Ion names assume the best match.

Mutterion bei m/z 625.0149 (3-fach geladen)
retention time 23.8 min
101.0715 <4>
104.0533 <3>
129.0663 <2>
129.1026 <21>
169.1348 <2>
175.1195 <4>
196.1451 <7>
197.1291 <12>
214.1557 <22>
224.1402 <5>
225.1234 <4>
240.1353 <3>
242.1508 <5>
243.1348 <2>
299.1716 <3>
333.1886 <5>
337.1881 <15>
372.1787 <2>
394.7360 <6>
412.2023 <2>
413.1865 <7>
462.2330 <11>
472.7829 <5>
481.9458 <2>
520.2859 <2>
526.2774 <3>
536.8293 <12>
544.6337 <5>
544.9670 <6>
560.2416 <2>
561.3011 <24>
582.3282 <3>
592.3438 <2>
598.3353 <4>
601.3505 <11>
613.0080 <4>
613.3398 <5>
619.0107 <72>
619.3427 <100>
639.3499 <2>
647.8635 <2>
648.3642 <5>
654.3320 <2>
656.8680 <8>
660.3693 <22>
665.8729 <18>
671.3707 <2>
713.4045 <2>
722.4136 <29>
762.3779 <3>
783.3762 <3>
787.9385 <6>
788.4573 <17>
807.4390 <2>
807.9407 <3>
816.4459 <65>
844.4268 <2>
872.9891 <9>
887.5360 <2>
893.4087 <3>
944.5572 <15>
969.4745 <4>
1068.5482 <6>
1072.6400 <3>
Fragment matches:
mz,ion
175.1195,y1
333.1886,y3
462.2330,y4
561.3011,y5
660.3693,y6
394.7360,y7²⁺
887.5360,y8
944.5572,y9
472.7829,y9²⁺
536.8293,y10²⁺
601.3505,y11²⁺
665.8729,y12²⁺
722.4136,y13²⁺
787.9385,y14²⁺
816.4459,y15²⁺
544.6337,y15³⁺
872.9891,y16²⁺
582.3282,y16³⁺
242.1508,b2
299.1716,b3
656.8680,b12²⁺
592.3438,y11-H2O²⁺
713.4045,y13-H2O²⁺
807.4390,y15-H2O²⁺
224.1402,b2-H2O
225.1234,b2-NH3
412.2023,b4-H2O
413.1865,b4-NH3
654.3320,b6-H2O
783.3762,b7-H2O
969.4745,b9-NH3
1068.5482,b10-NH3
598.3353,b11-H2O²⁺
647.8635,b12-H2O²⁺
101.0715,a1
214.1557,a2
619.0107,precursor-H2O³⁺
619.3427,precursor-NH3³⁺
243.1348,internal LE
372.1787,internal LEE
104.0533,Imm-M
544.9670,y15³⁺ iso1
807.9407,y15-H2O²⁺ iso1
Possible peptides:
* QLGMLEEKGVKVVEASR (0.99)
Chemical formula: C80H141N23O26S; Calculated mass: 1872.0139 Da; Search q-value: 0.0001; Protein match: Zinc transport system substrate-binding protein (SAMN02745219_02043, A0A1M6HM04); Location: 101-117; Precursor neutral mass: 1872.023 Da

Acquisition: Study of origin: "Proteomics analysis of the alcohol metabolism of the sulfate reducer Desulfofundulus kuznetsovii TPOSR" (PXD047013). This sample is of Desulfofundulus sp. TPOSR origin. Conditions of this sample: strain: TPOSR (DSM 110707); genome: GCF_011393055.1; material: cells; treatment: lactate (20 mM) as electron donor; time: mid-exponential phase. The digesting enzyme was trypsin. For these measurements the instrument was Orbitrap Exploris 480 and fragmentation was done by HCD.